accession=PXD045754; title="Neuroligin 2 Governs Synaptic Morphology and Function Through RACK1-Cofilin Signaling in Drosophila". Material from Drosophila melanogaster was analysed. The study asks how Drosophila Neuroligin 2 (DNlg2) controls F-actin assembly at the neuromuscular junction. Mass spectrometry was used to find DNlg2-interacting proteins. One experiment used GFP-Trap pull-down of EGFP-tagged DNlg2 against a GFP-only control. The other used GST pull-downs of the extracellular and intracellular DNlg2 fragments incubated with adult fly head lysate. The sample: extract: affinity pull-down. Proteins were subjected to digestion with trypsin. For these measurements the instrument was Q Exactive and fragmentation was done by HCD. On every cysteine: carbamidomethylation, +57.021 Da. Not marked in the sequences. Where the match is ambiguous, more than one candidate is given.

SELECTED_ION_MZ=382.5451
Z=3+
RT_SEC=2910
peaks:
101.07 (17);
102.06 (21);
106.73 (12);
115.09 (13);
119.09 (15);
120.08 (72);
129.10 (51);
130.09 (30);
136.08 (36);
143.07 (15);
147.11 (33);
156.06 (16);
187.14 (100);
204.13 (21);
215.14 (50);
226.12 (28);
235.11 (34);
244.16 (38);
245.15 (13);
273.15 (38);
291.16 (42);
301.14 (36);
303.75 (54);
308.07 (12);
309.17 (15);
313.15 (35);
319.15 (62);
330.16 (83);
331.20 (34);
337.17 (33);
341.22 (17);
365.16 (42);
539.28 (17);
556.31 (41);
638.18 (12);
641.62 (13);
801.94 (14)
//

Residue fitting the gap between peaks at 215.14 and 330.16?
Observed 115.02, residue mass 115.03, matched to aspartate (D).

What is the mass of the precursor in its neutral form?
Mass (neutral) 1144.613 Da, computed as (m/z − 1.00728) × 3.

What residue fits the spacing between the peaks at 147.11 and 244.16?
They sit 97.05 apart, and that matches proline (P) (residue mass 97.05).

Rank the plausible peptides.
TLDFIPQSPK (confident)

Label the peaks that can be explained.
101.07 = imm(Q), 120.08 = imm(F), 129.10 = y1-H2O, 130.09 = y1-NH3, 147.11 = y1, 187.14 = a2, 215.14 = b2, 226.12 = PQ internal, 244.16 = y2, 313.15 = PQS internal, 330.16 = b3, 331.20 = y3, 539.28 = y5-NH3, 556.31 = y5

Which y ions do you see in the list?
y1, y2, y3 and y5.

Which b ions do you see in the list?
b2 and b3.

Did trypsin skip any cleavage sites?
Missed sites: 0.